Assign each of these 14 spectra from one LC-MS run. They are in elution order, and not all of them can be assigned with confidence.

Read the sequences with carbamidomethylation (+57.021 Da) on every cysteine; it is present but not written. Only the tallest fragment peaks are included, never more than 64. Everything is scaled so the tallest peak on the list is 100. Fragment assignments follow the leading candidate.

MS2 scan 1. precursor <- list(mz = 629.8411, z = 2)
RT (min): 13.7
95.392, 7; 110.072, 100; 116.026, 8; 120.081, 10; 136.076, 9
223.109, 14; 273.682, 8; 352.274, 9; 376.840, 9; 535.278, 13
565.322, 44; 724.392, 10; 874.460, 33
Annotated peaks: 535.278 (y5), 565.322 (y10 2+), 724.392 (b6), 874.460 (y8)
Peptide call: ERVPLEVSSSR
Assignment confidence: 0.90
Alternatives: n/a
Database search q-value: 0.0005; From protein: tRNA-2-methylthio-N(6)-dimethylallyladenosine synthase (miaB, P56131); Order not fixed by the main ion series: R2-V3, P4-E6, V7-R11

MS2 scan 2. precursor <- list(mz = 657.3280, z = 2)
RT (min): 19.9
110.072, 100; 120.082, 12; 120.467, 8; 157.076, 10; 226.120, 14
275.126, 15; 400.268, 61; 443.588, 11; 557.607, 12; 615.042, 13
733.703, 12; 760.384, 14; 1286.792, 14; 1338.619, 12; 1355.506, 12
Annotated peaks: 120.082 (imm. F), 226.120 (b3-H2O), 400.268 (y3), 760.384 (y7)
Peptide call: GSVFYGSTDPRK
Assignment confidence: 0.60
Alternatives: n/a

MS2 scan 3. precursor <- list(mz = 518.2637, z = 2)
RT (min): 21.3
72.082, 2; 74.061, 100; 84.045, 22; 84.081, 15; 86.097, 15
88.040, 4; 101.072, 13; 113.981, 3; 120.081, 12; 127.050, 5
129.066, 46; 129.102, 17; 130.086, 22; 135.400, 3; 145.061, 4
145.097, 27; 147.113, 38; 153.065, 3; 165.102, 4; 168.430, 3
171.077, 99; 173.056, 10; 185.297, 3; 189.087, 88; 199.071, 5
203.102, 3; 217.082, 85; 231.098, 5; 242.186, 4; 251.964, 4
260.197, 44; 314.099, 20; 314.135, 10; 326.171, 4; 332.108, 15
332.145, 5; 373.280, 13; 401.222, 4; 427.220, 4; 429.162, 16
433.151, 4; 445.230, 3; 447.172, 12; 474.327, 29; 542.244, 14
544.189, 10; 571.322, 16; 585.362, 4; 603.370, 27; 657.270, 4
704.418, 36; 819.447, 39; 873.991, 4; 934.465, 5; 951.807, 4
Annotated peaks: 74.061 (a1), 84.045 (imm. E-H2O), 84.081 (imm. K-NH3), 86.097 (imm. L/I), 88.040 (imm. D), 129.102 (y1-H2O), 130.086 (y1-NH3), 147.113 (y1), 189.087 (a2), 199.071 (b2-H2O), 203.102 (internal TE-CO), 217.082 (b2), 231.098 (internal TE), 242.186 (y2-H2O), 260.197 (y2), 314.099 (b3-H2O), 314.135 (internal TET-H2O), 332.108 (b3), 332.145 (internal TET), 373.280 (y3), 401.222 (y7-H2O 2+), 433.151 (b4), 445.230 (internal TETI), 447.172 (internal DTET), 474.327 (y4), 544.189 (b5-H2O), 585.362 (y5-H2O), 603.370 (y5), 704.418 (y6), 819.447 (y7), 934.465 (y8)
Peptide call: TDDTETILK
Assignment confidence: 0.99
Alternatives: n/a
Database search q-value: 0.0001; Order not fixed by the main ion series: none

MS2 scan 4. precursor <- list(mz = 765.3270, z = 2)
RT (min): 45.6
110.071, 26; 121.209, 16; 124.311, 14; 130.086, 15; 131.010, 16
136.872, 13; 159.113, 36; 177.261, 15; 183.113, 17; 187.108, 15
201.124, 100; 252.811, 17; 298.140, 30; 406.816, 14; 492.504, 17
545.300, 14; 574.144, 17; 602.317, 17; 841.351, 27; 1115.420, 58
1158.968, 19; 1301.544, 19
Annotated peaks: 130.086 (y1-NH3), 159.113 (internal VS-CO), 187.108 (internal VS), 201.124 (a2), 298.140 (b3-H2O), 841.351 (y7), 1115.420 (y9), 1301.544 (y11)
Peptide call: EVSVNCSDSEFEK
Assignment confidence: 0.90
Alternatives: n/a
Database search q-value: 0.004; From protein: Anthranilate synthase component 1 (trpE, A0A7K1P0J8); Order not fixed by the main ion series: E1-V2, S3-V4, N5-C6, S7-K13

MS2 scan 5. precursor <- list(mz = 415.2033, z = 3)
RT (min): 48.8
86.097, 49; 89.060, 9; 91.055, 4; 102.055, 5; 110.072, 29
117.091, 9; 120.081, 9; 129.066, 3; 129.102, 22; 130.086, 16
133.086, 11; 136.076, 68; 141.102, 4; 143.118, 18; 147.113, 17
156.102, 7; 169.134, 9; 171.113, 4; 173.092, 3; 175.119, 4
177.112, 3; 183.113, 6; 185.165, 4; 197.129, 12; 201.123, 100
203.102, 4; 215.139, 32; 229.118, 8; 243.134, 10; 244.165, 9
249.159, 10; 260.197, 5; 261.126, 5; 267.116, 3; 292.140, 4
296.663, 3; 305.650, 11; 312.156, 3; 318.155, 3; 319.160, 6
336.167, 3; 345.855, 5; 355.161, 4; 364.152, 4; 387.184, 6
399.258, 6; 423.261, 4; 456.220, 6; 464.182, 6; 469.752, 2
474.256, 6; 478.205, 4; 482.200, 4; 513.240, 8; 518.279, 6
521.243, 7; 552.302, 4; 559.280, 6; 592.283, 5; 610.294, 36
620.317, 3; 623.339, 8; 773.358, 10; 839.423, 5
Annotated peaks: 86.097 (imm. L/I), 102.055 (imm. E), 110.072 (imm. H), 129.102 (y1-H2O), 130.086 (y1-NH3), 136.076 (imm. Y), 147.113 (y1), 201.123 (a2), 215.139 (internal IE-CO), 229.118 (b2), 243.134 (internal IE), 292.140 (internal PGH), 305.650 (y6 2+), 319.160 (y3), 387.184 (y7 2+), 456.220 (y4), 513.240 (y5), 592.283 (y6-H2O), 610.294 (y6), 773.358 (y7)
Peptide call: DIEIYPGHGDK
Assignment confidence: 0.99
Alternatives: n/a
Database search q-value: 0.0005; Order not fixed by the main ion series: D1-I2, E3-I4, G9-D10

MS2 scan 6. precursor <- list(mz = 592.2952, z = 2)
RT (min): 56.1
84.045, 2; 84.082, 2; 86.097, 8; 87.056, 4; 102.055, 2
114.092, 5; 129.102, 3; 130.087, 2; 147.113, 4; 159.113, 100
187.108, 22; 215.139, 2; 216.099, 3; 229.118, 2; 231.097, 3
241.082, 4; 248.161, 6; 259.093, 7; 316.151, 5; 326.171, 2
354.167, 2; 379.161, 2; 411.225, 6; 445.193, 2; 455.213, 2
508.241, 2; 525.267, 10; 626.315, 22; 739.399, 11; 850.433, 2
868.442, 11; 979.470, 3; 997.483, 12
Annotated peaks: 84.045 (imm. E-H2O), 84.082 (imm. K-NH3), 86.097 (imm. L/I), 87.056 (imm. N), 102.055 (imm. E), 129.102 (y1-H2O), 130.087 (y1-NH3), 147.113 (y1), 159.113 (a2), 187.108 (b2), 215.139 (internal IT), 216.099 (internal TN), 229.118 (internal VE), 231.097 (internal EE-CO), 241.082 (internal EE-H2O), 248.161 (y2), 259.093 (internal EE), 316.151 (b3), 379.161 (internal TNY), 411.225 (y3), 445.193 (b4), 508.241 (y4-NH3), 525.267 (y4), 626.315 (y5), 739.399 (y6), 850.433 (y7-H2O), 868.442 (y7), 979.470 (y8-H2O), 997.483 (y8)
Peptide call: SVEEITNYTK
Assignment confidence: 0.99
Alternatives: n/a
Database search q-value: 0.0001; Order not fixed by the main ion series: S1-V2

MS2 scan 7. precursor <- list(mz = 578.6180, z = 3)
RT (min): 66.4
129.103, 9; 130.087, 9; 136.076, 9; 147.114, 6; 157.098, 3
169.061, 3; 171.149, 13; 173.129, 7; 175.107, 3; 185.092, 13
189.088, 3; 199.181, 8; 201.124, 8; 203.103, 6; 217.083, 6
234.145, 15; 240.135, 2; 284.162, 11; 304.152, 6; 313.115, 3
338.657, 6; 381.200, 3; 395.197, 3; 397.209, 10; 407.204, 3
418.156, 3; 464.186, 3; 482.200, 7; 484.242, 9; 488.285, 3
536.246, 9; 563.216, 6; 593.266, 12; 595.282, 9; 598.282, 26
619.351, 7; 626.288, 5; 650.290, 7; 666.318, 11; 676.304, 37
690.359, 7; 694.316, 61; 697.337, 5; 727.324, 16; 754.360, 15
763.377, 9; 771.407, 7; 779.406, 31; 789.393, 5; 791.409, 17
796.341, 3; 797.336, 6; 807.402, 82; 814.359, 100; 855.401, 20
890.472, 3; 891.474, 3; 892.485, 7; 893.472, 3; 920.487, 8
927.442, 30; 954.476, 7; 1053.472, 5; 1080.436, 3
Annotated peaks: 129.103 (y1-H2O), 130.087 (y1-NH3), 136.076 (imm. Y), 147.114 (y1), 173.129 (internal IS-CO), 189.088 (internal SE-CO), 201.124 (internal IS), 217.083 (internal SE), 234.145 (y2), 338.657 (b6-H2O 2+), 395.197 (b7-H2O 2+), 397.209 (y3), 407.204 (b3), 418.156 (internal SENS), 484.242 (y4), 536.246 (b4), 593.266 (b5), 598.282 (y5), 666.318 (a6), 676.304 (b6-H2O), 694.316 (b6), 727.324 (y6), 779.406 (a7), 789.393 (b7-H2O), 796.341 (y7-H2O), 797.336 (y7-NH3), 807.402 (b7), 814.359 (y7), 892.485 (a8), 920.487 (b8), 927.442 (y8)
Peptide call: RSYEGTLISENSYSK
Assignment confidence: 0.99
Alternatives: n/a
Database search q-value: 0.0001; Order not fixed by the main ion series: R1-Y3

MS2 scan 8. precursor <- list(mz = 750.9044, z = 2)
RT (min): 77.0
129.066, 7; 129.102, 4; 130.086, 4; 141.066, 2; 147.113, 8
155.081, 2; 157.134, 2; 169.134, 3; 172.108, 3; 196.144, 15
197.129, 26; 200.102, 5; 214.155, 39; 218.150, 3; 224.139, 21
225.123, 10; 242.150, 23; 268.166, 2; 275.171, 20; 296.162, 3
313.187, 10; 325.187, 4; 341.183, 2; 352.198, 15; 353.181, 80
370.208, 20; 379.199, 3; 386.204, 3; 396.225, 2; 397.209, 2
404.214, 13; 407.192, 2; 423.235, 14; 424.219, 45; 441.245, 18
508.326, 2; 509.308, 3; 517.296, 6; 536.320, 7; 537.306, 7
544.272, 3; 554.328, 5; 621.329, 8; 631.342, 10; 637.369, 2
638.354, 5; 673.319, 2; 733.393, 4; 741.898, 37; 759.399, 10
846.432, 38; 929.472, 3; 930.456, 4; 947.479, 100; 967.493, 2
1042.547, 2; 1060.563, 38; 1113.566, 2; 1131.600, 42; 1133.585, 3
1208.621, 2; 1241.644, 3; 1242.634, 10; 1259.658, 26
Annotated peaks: 129.066 (internal GA), 129.102 (y1-H2O), 130.086 (y1-NH3), 147.113 (y1), 172.108 (internal QA-CO), 200.102 (internal QA), 214.155 (a2), 218.150 (y2), 224.139 (b2-H2O), 225.123 (b2-NH3), 242.150 (b2), 275.171 (y3), 313.187 (internal LQA), 352.198 (b3-H2O), 353.181 (b3-NH3), 370.208 (b3), 386.204 (y4-H2O), 404.214 (y4), 423.235 (b4-H2O), 424.219 (b4-NH3), 441.245 (b4), 517.296 (y5), 536.320 (b5-H2O), 537.306 (b5-NH3), 554.328 (b5), 621.329 (y12-H2O 2+), 631.342 (y6), 637.369 (b6-H2O), 638.354 (b6-NH3), 741.898 (parent-H2O 2+), 759.399 (y7), 846.432 (y8), 929.472 (y9-H2O), 930.456 (y9-NH3), 947.479 (y9), 967.493 (b9-NH3), 1042.547 (y10-H2O), 1060.563 (y10), 1131.600 (y11), 1208.621 (b11-H2O), 1241.644 (y12-H2O), 1242.634 (y12-NH3), 1259.658 (y12)
Peptide call: QLQAITSQNLEGAK
Assignment confidence: 0.99
Alternatives: n/a
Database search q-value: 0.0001; Order not fixed by the main ion series: Q1-L2

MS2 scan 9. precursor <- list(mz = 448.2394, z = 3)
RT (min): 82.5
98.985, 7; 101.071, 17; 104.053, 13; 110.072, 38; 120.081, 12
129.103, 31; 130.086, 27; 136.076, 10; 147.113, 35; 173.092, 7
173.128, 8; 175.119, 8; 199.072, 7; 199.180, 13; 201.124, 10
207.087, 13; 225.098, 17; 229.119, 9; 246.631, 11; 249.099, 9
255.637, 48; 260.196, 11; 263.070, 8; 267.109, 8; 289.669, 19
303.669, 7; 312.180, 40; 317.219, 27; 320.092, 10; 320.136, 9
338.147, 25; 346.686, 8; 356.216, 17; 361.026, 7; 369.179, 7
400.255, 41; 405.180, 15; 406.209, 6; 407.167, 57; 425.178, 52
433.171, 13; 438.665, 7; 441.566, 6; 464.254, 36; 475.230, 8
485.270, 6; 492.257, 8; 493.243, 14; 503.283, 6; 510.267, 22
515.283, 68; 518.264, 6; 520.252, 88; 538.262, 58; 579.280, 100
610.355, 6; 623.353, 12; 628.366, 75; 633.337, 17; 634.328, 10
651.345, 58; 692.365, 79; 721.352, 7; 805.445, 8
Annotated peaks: 104.053 (imm. M), 110.072 (imm. H), 129.103 (y1-H2O), 130.086 (y1-NH3), 147.113 (y1), 173.092 (a2), 173.128 (internal SI-CO), 201.124 (internal SI), 207.087 (internal HS-H2O), 225.098 (internal HS), 229.119 (internal LD), 249.099 (internal EH-H2O), 260.196 (y2), 263.070 (internal DM[+15.9949]), 267.109 (internal EH), 317.219 (y3), 320.092 (internal DM[+15.9949]G), 320.136 (b3-H2O), 338.147 (b3), 346.686 (y6 2+), 400.255 (y4-CH4SO), 407.167 (b4-H2O), 425.178 (b4), 464.254 (y4), 503.283 (y9 2+), 510.267 (a5), 515.283 (y5-CH4SO), 520.252 (b5-H2O), 538.262 (b5), 579.280 (y5), 623.353 (a6), 628.366 (y6-CH4SO), 633.337 (b6-H2O), 651.345 (b6), 692.365 (y6), 805.445 (y7)
Peptide call: AEHSILLDM[+15.9949]GIK
Assignment confidence: 0.99
Alternatives: n/a
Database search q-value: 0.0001; From protein: Aminopeptidase HP_1037 (HP_1037, O25681); Order not fixed by the main ion series: A1-H3

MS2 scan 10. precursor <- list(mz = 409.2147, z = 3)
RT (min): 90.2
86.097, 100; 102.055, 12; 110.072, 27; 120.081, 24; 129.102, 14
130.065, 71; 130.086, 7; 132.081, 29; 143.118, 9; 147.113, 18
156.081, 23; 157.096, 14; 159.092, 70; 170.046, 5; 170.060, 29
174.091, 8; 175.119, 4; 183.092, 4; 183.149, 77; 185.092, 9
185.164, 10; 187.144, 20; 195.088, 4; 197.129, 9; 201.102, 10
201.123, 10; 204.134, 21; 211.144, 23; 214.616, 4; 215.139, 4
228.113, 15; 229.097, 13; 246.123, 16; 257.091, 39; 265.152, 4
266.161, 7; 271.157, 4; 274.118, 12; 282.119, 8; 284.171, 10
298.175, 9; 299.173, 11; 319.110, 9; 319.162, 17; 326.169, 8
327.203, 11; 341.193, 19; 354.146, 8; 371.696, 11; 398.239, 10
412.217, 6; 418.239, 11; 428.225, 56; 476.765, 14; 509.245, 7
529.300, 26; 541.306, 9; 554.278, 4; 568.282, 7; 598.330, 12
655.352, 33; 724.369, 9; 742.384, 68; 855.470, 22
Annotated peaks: 86.097 (imm. L/I), 110.072 (imm. H), 129.102 (y1-H2O), 130.086 (y1-NH3), 147.113 (y1), 157.096 (internal SP-CO), 159.092 (imm. W), 183.149 (internal PL-CO), 185.092 (internal SP), 195.088 (internal GH), 201.123 (internal LS), 211.144 (internal PL), 214.616 (y4 2+), 246.123 (a2), 266.161 (y2-H2O), 271.157 (y5 2+), 274.118 (b2), 282.119 (internal SGH), 284.171 (y2), 298.175 (internal SPL), 341.193 (y3), 371.696 (y8 2+), 412.217 (internal PLSGG), 428.225 (y4), 476.765 (y10 2+), 541.306 (y5), 598.330 (y6), 655.352 (y7), 724.369 (y8-H2O), 742.384 (y8), 855.470 (y9)
Peptide call: WSPLSGGLSGHK
Assignment confidence: 0.99
Alternatives: n/a
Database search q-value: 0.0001; From protein: CDP-diacylglycerol pyrophosphatase (cdh, A0AAD1G468); Order not fixed by the main ion series: W1-S2

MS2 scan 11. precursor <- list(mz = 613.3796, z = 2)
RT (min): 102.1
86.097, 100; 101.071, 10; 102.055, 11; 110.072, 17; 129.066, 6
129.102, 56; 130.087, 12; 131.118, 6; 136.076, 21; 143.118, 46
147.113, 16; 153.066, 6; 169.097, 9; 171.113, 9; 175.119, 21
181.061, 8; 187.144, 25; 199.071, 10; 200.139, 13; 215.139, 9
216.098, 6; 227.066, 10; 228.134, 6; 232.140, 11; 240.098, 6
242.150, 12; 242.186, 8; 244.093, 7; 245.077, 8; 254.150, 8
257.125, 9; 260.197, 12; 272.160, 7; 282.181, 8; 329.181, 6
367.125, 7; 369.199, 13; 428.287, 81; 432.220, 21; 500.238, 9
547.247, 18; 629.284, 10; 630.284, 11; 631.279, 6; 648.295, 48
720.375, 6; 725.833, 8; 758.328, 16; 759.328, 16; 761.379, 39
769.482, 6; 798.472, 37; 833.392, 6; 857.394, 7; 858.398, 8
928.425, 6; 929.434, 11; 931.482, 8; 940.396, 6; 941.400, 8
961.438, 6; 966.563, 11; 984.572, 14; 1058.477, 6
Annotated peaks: 86.097 (imm. L/I), 101.071 (imm. Q), 129.102 (y1-H2O), 130.087 (y1-NH3), 147.113 (y1), 242.186 (b2), 260.197 (y2), 272.160 (y5 2+), 282.181 (internal PAI), 329.181 (internal LSQ), 428.287 (y4), 769.482 (y7), 798.472 (b7), 966.563 (b9), 984.572 (y9)
Peptide call: KLSQLIDPAIK
Assignment confidence: 0.99
Alternatives: n/a
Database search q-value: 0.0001; Order not fixed by the main ion series: K1-L2, S3-Q4, P8-A9
Probably mixed in: EDASM[+15.9949]NLEAVEEMHGR/3 at m/z 611.93, with 175.119 (y1), 232.140 (y2), 245.077 (b2), 369.199 (y3), 500.238 (y4), 629.284 (y5), 758.328 (y6), 857.394 (y7), 928.425 (y8)

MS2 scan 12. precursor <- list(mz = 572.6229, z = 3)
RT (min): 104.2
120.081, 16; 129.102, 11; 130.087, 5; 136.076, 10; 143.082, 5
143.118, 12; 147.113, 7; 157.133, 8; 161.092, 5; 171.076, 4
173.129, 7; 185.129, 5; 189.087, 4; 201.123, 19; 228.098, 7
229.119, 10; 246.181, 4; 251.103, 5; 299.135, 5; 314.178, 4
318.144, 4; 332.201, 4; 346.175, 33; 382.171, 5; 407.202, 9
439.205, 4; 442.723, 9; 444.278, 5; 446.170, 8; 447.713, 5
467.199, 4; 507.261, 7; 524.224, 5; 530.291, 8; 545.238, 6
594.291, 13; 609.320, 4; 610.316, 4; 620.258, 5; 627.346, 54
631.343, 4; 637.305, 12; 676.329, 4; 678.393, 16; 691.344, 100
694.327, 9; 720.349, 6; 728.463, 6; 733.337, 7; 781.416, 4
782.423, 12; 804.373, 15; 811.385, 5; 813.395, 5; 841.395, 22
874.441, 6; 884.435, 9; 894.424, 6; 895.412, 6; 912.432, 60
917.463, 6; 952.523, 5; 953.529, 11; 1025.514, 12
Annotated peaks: 120.081 (imm. F), 129.102 (y1-H2O), 130.087 (y1-NH3), 147.113 (y1), 157.133 (internal AI-CO), 185.129 (internal AI), 246.181 (y2), 299.135 (internal PSN), 314.178 (y6-CH4SO 2+), 346.175 (y6 2+), 439.205 (a5), 446.170 (internal PSNM[+15.9949]), 447.713 (b10-H2O 2+), 467.199 (b5), 507.261 (y4), 524.224 (b6), 530.291 (y5-CH4SO), 545.238 (internal PSNM[+15.9949]V), 594.291 (y5), 627.346 (y6-CH4SO), 637.305 (b7), 691.344 (y6), 694.327 (b8), 813.395 (a9), 841.395 (b9), 884.435 (a10), 894.424 (b10-H2O), 895.412 (b10-NH3), 912.432 (b10), 1025.514 (b11)
Peptide call: TGGNHGIGFAIPSNM[+15.9949]VK
Assignment confidence: 0.99
Alternatives: n/a
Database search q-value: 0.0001; Order not fixed by the main ion series: T1-H5, N14-M15

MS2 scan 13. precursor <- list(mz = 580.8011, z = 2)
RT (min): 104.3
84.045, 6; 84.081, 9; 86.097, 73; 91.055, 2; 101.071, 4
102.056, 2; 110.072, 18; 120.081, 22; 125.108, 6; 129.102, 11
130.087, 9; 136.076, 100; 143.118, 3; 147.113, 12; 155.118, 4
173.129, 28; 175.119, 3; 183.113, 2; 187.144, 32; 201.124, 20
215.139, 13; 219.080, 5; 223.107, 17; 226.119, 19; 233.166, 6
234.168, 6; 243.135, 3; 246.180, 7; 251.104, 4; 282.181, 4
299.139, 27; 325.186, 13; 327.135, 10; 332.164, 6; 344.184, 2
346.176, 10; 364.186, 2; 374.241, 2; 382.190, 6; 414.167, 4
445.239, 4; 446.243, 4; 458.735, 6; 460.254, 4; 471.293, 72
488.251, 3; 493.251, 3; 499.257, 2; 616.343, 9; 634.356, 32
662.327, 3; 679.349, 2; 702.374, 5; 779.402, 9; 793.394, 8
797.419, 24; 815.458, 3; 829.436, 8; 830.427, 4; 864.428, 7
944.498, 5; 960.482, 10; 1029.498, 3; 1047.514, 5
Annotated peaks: 84.045 (imm. Q-NH3), 84.081 (imm. K-NH3), 86.097 (imm. L/I), 101.071 (imm. Q), 129.102 (y1-H2O), 130.087 (y1-NH3), 136.076 (imm. Y), 147.113 (y1), 173.129 (a2), 183.113 (b2-H2O), 201.124 (b2), 223.107 (internal SY-CO), 226.119 (internal PQ), 246.180 (y2), 251.104 (internal SY), 299.139 (internal YY-CO), 325.186 (internal PQV), 327.135 (internal YY), 346.176 (b3-H2O), 364.186 (b3), 374.241 (y3), 414.167 (internal SYY), 471.293 (y4), 488.251 (internal YPQV), 634.356 (y5), 797.419 (y6), 960.482 (y7), 1029.498 (y8-H2O), 1047.514 (y8)
Peptide call: LSYYYPQVK
Assignment confidence: 0.99
Alternatives: n/a
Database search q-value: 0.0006; Order not fixed by the main ion series: none

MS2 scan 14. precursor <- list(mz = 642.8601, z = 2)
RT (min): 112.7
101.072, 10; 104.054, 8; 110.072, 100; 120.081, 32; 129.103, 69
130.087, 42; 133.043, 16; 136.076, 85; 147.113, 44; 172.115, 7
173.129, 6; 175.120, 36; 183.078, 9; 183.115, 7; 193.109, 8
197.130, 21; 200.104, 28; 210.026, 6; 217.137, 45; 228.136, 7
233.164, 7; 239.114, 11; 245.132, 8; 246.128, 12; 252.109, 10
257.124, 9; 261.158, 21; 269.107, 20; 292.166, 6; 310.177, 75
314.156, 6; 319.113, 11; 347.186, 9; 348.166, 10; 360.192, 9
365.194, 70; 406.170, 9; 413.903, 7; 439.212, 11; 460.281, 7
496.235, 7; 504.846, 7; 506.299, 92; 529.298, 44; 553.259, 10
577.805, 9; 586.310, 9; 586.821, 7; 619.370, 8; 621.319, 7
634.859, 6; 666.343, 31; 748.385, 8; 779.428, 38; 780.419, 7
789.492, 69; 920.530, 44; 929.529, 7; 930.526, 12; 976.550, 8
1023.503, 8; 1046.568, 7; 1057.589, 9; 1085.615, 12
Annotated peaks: 104.054 (imm. M), 110.072 (imm. H), 129.103 (y1-H2O), 130.087 (y1-NH3), 136.076 (imm. Y), 147.113 (y1), 197.130 (internal PV), 228.136 (b2), 252.109 (internal NH), 269.107 (internal HM), 292.166 (y2-H2O), 310.177 (y2), 347.186 (b3-H2O), 348.166 (b3-NH3), 360.192 (internal PVY), 365.194 (b3), 439.212 (internal HMGI), 496.235 (b4), 506.299 (y4), 529.298 (y9 2+), 553.259 (b5), 577.805 (y10-NH3 2+), 666.343 (b6), 779.428 (b7), 789.492 (y7), 920.530 (y8), 1057.589 (y9)
Peptide call: INHMGIIPVYK
Assignment confidence: 0.99
Alternatives: n/a
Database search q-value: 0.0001; From protein: Uncharacterized aminotransferase HP_0736 (HP_0736, O25436); Order not fixed by the main ion series: I1-N2, P8-V9

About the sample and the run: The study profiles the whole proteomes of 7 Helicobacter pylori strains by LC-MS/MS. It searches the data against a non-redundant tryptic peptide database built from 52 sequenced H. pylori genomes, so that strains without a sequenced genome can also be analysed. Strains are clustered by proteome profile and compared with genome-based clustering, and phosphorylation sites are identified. Experimental condition: organism: Helicobacter pylori. Proteolysis was carried out with trypsin.